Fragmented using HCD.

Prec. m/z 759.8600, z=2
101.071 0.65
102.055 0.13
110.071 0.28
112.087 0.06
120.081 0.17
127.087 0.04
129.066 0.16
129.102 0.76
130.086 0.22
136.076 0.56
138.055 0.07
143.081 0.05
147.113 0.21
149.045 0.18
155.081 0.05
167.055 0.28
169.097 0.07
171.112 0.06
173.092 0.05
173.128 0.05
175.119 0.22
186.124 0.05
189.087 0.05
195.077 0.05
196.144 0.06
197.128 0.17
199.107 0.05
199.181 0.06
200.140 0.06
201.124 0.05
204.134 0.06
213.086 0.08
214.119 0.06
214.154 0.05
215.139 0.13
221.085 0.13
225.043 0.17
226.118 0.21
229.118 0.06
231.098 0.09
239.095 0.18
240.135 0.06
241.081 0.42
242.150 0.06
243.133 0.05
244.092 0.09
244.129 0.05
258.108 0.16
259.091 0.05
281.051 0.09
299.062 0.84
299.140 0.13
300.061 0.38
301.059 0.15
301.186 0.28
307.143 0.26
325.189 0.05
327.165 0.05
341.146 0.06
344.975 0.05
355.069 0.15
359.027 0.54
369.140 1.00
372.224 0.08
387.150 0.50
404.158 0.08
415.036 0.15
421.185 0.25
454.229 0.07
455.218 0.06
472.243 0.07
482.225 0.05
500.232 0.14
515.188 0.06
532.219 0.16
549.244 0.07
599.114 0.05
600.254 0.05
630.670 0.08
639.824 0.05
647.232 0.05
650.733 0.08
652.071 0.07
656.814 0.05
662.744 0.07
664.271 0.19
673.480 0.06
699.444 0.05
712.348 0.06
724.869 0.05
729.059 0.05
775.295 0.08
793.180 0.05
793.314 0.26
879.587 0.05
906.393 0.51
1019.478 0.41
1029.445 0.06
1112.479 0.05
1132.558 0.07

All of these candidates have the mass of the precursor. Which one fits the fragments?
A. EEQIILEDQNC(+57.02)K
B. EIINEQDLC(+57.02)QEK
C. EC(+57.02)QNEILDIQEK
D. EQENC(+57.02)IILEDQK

(A)
Tally of matched b and y ions: 12 for A, 2 for B, 1 for C and 4 for D.

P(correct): 0.99
Assignments:
369.14	b3-H2O+
129.10	y1-H2O+
101.07	imm Q
906.39	y7+
387.15	b3+
241.08	b2-H2O+
1019.48	y8+
307.14	y2+
793.31	y6+
421.19	y3+
130.09	y1-NH3+
147.11	y1+
664.27	y5+
532.22	y4-NH3+
500.23	b4+
102.06	a1+
231.10	a2+
404.16	y3-NH3+
775.30	y6-H2O+
549.24	y4+
1132.56	y9+
482.23	b4-H2O+
259.09	b2+